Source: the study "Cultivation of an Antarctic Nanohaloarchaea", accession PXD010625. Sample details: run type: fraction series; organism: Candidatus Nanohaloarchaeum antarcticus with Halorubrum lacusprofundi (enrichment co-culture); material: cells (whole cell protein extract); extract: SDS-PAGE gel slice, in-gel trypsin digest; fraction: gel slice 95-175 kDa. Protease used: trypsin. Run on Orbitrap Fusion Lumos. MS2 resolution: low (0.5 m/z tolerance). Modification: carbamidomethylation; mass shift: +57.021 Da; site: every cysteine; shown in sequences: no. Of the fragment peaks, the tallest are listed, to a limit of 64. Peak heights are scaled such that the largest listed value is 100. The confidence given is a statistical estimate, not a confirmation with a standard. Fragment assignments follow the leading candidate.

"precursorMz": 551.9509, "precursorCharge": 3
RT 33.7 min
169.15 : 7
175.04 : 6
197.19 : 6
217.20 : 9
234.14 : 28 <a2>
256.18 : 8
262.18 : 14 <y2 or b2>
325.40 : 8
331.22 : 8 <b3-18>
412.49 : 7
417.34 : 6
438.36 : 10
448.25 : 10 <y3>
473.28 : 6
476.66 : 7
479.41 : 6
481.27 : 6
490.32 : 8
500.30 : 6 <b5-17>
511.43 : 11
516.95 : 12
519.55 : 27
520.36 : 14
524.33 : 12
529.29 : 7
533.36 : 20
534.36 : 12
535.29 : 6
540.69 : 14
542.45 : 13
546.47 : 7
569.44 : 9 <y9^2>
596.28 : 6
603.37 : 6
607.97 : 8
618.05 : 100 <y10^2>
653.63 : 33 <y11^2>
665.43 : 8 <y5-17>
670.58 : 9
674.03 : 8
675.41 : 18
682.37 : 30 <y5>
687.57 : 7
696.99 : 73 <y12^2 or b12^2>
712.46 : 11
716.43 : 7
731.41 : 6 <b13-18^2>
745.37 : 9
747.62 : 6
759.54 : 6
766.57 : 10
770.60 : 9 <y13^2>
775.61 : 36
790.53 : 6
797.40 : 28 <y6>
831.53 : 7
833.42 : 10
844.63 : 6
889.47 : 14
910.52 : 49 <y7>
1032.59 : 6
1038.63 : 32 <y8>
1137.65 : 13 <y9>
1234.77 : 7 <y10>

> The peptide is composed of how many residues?
Number of residues: 14.

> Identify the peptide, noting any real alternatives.
NFSAPVKLDYAWSR
ID confidence: high

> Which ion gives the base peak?
At m/z 618.05: y10^2, corresponding to the last 10 residues (PVKLDYAWSR), charge 2+.